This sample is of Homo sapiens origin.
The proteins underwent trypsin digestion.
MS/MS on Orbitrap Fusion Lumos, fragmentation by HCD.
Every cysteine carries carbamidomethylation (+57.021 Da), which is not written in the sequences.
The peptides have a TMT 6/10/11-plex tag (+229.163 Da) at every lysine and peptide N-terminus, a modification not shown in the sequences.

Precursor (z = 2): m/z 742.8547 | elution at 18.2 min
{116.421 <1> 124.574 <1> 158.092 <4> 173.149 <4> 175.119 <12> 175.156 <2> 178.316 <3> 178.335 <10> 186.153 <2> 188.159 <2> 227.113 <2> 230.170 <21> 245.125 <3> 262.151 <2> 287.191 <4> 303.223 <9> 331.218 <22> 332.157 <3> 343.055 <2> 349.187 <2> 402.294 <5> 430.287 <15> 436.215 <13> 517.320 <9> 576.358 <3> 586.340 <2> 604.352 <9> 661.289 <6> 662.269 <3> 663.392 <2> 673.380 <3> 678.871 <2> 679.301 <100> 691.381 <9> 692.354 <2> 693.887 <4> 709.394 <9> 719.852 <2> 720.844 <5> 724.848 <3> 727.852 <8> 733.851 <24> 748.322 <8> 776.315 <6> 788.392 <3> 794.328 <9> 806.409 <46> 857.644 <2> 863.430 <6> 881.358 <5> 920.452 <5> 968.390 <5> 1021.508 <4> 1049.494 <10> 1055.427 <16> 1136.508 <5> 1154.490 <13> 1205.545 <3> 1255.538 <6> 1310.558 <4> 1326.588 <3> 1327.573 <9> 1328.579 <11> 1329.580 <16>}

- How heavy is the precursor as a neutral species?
  The expression (m/z − 1.00728) × 2 evaluates to 1483.695 Da.

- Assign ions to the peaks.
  {"y1-NH3": 158.092, "y1": 175.119, "whole tag": 230.170, "y2-NH3": 245.125, "y2": 262.151, "a1": 303.223, "b1": 331.218, "y3-NH3": 332.157, "y3": 349.187, "a2": 402.294, "b2": 430.287, "y4": 436.215, "b3": 517.320, "a4": 576.358, "b4-H2O": 586.340, "b4": 604.352, "y7-H2O": 661.289, "y7-NH3": 662.269, "a5": 663.392, "y7": 679.301, "b5": 691.381, "p-H2O^2+": 733.851, "y8-H2O": 776.315, "b6-H2O": 788.392, "y8": 794.328, "b6": 806.409, "b7": 863.430, "y9": 881.358, "b8": 920.452, "y10": 968.390, "b9": 1049.494, "y11": 1055.427, "y12": 1154.490, "b11-H2O": 1205.545}

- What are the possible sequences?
  TVSSSN(+0.98)GGESSSR [99%]

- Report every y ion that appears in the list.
  y1, y2, y3, y4, y7, y8, y9, y10, y11 and y12.

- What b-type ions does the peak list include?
  b1, b2, b3, b4, b5, b6, b7, b8 and b9.

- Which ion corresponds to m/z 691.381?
  The ion b5 accounts for m/z 691.381: the first 5 residues (TVSSS), charge 1+.

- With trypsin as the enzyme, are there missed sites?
  Missed cleavages: none.